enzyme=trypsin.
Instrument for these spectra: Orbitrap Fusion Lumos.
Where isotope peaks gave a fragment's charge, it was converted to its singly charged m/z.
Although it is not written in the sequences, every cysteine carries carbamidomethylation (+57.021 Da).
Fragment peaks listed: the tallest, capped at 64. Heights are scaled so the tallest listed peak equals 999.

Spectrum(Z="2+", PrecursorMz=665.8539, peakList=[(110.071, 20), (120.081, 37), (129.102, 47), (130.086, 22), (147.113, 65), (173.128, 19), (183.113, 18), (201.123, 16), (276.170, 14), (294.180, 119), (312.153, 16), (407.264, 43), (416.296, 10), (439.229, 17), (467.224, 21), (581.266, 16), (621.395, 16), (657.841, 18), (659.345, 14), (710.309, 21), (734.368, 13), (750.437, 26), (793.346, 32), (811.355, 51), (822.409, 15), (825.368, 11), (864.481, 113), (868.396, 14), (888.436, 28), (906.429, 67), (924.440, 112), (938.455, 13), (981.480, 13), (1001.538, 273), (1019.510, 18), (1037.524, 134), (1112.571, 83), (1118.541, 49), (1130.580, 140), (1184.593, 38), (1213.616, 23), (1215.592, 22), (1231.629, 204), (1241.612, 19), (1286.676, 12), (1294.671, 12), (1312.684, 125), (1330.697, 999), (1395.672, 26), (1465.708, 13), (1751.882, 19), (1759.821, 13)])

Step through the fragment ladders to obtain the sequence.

Neutral precursor mass: 1329.693 Da, from m/z 665.8539 at charge 2+.

Beginning at water plus a proton (19.018), read the y ions from the C-terminus:
y1 147.113: +128.095 = K
y2 294.180: +147.067 = F
y3 407.264: +113.084 = L/I
y5 621.395: +214.131 = perhaps L/I + T (order unknown)
y6 750.437: +129.042 = E
y7 864.481: +114.044 = N
y8 1001.538: +137.057 = H
y9 1130.580: +129.042 = E
y10 1231.629: +101.049 = T
The gap from the last y ion to the whole peptide (MH+) is 99.07, which corresponds to V

With a proton (1.007) as the starting point, the b ladder from the N-terminus reads:
b2 201.123: +200.116 = perhaps L/I + S, or T + V (order unknown)
b4 467.224: +266.101 = perhaps E + H (order unknown)
b5 581.266: +114.042 = N
b6 710.309: +129.043 = E
b7 811.355: +101.046 = T
b8 924.440: +113.085 = L/I
b9 1037.524: +113.084 = L/I
b10 1184.593: +147.069 = F
Remainder from the last b ion to MH+ minus water: 128.10 = K

Calculated mass 1329.693 Da; matched peptide VTEHNETILFK. The steps do not tell L from I, so the letters chosen there are not shown by the ladders.

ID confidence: very high, 99%
Annotation:
- 1330.697: prec
- 1001.538: y8
- 1231.629: y10
- 1130.580: y9
- 1037.524: b9
- 294.180: y2
- 864.481: y7
- 924.440: b8
- 1112.571: y9-H2O
- 906.429: b8-H2O
- 147.113: y1
- 811.355: b7
- 129.102: y1-H2O
- 407.264: y3
- 1184.593: b10
- 120.081: immonium F
- 793.346: b7-H2O
- 750.437: y6
- 1213.616: y10-H2O
- 130.086: y1-NH3
- 710.309: b6
- 467.224: b4
- 110.071: immonium H
- 173.128: a2
- 1019.510: b9-H2O
- 183.113: b2-H2O
- 439.229: a4
- 201.123: b2
- 312.153: b3-H2O
- 581.266: b5
- 621.395: y5
- 276.170: y2-H2O